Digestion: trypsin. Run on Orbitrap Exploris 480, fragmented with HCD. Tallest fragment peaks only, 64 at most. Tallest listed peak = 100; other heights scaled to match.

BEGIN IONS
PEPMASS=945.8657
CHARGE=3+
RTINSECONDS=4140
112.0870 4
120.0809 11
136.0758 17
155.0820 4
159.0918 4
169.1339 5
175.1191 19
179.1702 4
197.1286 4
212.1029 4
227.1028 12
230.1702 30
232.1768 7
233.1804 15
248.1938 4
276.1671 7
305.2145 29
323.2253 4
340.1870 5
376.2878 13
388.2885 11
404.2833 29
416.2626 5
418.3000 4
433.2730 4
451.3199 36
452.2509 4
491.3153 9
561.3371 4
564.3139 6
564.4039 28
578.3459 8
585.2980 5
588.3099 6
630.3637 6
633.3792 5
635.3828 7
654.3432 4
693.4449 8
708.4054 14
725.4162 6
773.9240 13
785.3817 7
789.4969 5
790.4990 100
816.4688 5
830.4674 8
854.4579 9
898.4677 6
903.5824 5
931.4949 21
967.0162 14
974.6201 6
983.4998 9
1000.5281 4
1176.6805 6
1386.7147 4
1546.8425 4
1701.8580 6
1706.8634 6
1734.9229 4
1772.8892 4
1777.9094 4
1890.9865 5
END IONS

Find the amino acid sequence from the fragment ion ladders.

Precursor neutral mass is 2834.575 Da (m/z 945.8657, charge state 3+).

The y series is read from the C-terminus and starts from water plus a proton (19.018):
y1 451.3199: +432.3021 = K(+304.21)
y2 564.4039: +113.0840 = L/I
y3 693.4449: +129.0410 = E
y4 790.4990: +97.0541 = P
y5 903.5824: +113.0834 = L/I
y6 974.6201: +71.0377 = A
y8 1176.6805: +202.0604 = a gap that could be A + M, or C + V, or D + S
Last y ion to MH+: 1658.90 = unidentified residues

For the b series, read from the N-terminus and start from a proton (1.007):
b1 404.2833: +403.2760 = V with the terminal +304.21
b2 491.3153: +87.0320 = S
b3 578.3459: +87.0306 = S
b4 725.4162: +147.0703 = F
b5 854.4579: +129.0417 = E
b6 983.4998: +129.0419 = E
b8 1546.8425: +563.3427 = a gap that could be K(+304.21) + M

Given the precursor mass, the b ion at 1546.8425 and the y ion at 1176.6805 break bonds that are 113.07 apart: L/I

Result: (tmtpro)-VSSFEE{563.3427}L{202.0604}ALPELK(tmtpro), incomplete where a mass is shown. Read L as L or I.

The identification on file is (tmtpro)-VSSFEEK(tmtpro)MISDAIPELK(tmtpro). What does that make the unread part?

Gap 563.3427 -> K(tmtpro)M (563.343)
Gap 202.0604 -> SD (202.059)
Whole peptide: calculated 2834.592 Da, measured 2834.575.

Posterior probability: 99%
Fragment matches:
120.08 imm. F
227.10 PE internal
305.21 cleaved tag
340.19 IPE internal
376.29 a1
404.28 b1
451.32 y1
491.32 b2
564.40 y2
578.35 b3
693.44 y3
708.41 b7²⁺
725.42 b4
773.92 b8²⁺
790.50 y4
830.47 b9²⁺
854.46 b5
903.58 y5
931.49 b11²⁺
967.02 b12²⁺
974.62 y6
983.50 b6
1176.68 y8
1546.84 b8